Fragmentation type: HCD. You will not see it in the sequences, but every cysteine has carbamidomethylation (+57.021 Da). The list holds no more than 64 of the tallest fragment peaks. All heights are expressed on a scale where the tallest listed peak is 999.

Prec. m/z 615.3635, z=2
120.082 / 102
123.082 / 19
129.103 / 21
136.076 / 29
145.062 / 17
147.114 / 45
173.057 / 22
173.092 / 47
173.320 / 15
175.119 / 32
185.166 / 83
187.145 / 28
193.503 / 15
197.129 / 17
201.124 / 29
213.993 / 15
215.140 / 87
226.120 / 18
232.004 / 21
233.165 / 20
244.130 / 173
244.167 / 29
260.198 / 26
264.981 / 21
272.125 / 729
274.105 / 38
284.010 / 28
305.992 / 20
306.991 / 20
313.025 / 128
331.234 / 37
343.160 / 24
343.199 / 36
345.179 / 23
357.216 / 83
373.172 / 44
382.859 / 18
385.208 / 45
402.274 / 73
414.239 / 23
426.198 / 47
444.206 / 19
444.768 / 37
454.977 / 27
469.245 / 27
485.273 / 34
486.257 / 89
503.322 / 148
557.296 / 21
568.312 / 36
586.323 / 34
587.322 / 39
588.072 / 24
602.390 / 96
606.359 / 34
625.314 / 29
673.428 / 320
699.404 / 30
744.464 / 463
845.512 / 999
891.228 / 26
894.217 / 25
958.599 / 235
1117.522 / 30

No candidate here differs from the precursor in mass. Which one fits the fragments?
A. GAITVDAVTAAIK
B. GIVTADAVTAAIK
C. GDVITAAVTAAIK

C = GDVITAAVTAAIK. For the b and y ions, the match counts are 9 for A, 8 for B and 15 for C.

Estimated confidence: secure
Fragment assignments: y1-H2O = 129.103 | a2 = 145.062 | y1 = 147.114 | b2 = 173.057 | internal TA = 173.092 | internal IT-CO = 187.145 | internal IT-H2O = 197.129 | internal VT = 201.124 | internal IT = 215.140 | a3 = 244.130 | y2 = 260.198 | b3 = 272.125 | y3 = 331.234 | internal TAAV = 343.199 | a4 = 357.216 | b4 = 385.208 | y4 = 402.274 | b5 = 486.257 | y5 = 503.322 | b6 = 557.296 | y6 = 602.390 | precursor-H2O++ = 606.359 | y7 = 673.428 | y8 = 744.464 | y9 = 845.512 | y10 = 958.599